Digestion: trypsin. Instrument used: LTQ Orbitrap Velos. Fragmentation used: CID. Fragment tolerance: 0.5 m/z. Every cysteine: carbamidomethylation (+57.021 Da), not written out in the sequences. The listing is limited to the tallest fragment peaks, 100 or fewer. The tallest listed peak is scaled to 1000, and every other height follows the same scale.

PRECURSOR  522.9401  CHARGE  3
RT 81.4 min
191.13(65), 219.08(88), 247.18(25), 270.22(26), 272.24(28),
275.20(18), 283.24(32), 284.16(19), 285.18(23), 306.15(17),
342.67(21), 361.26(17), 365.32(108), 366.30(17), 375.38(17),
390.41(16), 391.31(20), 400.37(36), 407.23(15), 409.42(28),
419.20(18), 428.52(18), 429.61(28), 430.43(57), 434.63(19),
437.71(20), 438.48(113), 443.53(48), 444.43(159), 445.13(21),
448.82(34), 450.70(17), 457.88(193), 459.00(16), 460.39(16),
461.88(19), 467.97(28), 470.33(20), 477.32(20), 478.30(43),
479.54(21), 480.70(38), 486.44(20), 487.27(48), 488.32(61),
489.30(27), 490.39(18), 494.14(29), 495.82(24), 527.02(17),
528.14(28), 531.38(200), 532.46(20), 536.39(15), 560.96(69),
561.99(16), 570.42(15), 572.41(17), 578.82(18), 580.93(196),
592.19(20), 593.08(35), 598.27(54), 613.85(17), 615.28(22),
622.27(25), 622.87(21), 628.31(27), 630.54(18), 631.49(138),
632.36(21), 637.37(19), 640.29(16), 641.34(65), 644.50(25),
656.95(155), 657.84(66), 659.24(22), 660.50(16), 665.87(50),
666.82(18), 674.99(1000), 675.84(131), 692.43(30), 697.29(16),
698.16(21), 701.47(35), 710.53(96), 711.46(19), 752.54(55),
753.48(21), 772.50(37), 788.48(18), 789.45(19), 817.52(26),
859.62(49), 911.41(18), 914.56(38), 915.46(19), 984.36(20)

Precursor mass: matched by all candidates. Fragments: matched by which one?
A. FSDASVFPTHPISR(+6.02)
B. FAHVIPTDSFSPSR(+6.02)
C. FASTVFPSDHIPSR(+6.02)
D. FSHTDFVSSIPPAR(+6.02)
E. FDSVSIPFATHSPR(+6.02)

C, sequence FASTVFPSDHIPSR(+6.02). Counting the matched b and y ions gives 7 for A, 5 for B, 15 for C, 6 for D and 4 for E.

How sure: 99%
Explained peaks:
| m/z | ion |
|---|---|
| 191.13 | a2 |
| 219.08 | b2 |
| 365.32 | y3 |
| 366.30 | y3+i |
| 409.42 | y7^2 |
| 444.43 | y12-18^3 |
| 457.88 | y8^2 |
| 531.38 | y9^2 |
| 580.93 | y10^2 |
| 615.28 | y5 |
| 631.49 | y11^2 |
| 674.99 | y12^2 |
| 710.53 | y13^2 |
| 817.52 | y7 |
| 914.56 | y8 |
| 915.46 | y8+i |